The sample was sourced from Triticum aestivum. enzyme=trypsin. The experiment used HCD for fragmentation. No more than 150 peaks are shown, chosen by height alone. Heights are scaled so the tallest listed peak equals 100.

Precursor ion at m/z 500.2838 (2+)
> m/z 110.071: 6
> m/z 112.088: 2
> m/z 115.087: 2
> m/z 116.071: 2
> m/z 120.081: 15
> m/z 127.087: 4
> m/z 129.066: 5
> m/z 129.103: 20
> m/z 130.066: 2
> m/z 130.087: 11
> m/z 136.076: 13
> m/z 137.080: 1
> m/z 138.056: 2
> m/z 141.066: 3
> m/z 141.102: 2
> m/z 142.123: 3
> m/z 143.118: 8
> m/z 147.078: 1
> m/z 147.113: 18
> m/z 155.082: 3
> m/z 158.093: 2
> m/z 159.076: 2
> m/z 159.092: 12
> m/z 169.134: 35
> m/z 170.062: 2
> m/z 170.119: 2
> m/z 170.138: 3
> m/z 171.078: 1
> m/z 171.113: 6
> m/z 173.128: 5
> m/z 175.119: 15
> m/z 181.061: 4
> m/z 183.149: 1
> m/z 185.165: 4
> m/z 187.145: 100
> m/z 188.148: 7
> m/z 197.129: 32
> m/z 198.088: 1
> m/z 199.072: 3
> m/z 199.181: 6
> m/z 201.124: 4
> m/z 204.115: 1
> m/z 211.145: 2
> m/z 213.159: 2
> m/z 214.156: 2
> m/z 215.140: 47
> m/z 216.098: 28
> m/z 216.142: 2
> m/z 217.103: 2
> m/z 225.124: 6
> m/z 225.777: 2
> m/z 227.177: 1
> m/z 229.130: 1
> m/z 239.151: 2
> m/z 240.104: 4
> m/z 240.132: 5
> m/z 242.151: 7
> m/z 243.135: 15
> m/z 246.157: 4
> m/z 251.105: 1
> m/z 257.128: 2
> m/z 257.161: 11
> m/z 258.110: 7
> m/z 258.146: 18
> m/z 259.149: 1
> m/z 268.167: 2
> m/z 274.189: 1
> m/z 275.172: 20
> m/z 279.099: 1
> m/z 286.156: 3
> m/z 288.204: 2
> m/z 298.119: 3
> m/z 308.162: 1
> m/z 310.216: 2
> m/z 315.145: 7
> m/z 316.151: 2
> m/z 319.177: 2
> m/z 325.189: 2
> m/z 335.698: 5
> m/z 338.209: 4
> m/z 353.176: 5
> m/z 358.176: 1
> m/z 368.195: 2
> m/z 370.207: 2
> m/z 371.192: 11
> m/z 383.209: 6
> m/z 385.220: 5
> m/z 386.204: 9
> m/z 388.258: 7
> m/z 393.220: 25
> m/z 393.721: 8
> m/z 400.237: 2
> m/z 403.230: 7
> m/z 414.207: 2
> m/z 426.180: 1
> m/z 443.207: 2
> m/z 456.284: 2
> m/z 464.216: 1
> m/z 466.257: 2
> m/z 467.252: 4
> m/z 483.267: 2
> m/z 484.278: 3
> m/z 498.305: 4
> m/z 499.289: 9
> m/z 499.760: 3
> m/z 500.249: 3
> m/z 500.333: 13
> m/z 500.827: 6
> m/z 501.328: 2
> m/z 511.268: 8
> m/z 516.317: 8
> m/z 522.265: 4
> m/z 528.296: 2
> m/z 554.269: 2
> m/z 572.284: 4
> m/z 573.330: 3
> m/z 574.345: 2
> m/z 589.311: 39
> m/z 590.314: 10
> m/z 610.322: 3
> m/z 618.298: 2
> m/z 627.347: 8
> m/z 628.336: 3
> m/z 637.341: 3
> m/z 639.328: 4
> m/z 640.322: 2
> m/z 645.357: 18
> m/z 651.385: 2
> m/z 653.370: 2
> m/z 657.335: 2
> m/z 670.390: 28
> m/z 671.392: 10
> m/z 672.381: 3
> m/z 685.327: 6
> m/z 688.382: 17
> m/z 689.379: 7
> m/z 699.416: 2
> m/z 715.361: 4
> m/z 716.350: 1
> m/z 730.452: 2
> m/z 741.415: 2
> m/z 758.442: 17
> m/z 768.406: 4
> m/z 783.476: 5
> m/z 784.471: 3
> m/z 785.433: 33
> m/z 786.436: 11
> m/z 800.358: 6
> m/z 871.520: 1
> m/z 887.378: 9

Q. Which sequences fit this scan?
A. TLPVWQQK
Certainty: 0.99

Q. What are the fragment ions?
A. a(2) 187.145 | b(2) 215.140 | y(4) 589.311 | y(6) 785.433 | b(2)-H2O 197.129 | y(6)^2+ 393.220 | y(1)-H2O 129.103 | y(2) 275.172 | y(2)-NH3 258.146 | y(1) 147.113 | y(5) 688.382 | immonium W 159.092 | y(1)-NH3 130.087 | y(6) isotope 786.436 | y(2)-H2O 257.161 | y(4) isotope 590.314 | y(3)-NH3 386.204 | y(6)^2+ isotope 393.721 | internal-PVWQ 511.268 | a(2) isotope 188.148 | y(3) 403.230 | internal-WQ 315.145 | y(5) isotope 689.379 | internal-PVW 383.209 | y(3)-H2O 385.220 | y(6)-NH3 768.406 | y(4)-NH3 572.284 | internal-PVWQQ 639.328 | internal-VW 286.156 | internal-WQQ 443.207 | internal-WQ isotope 316.151 | internal-LP 211.145 | b(2) isotope 216.142 | internal-LPV 310.216 | y(2)-NH3 isotope 259.149 | internal-LP-CO 183.149

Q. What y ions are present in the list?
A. y1, y2, y3, y4, y5 and y6.

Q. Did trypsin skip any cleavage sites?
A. Zero missed sites.

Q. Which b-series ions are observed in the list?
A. b2.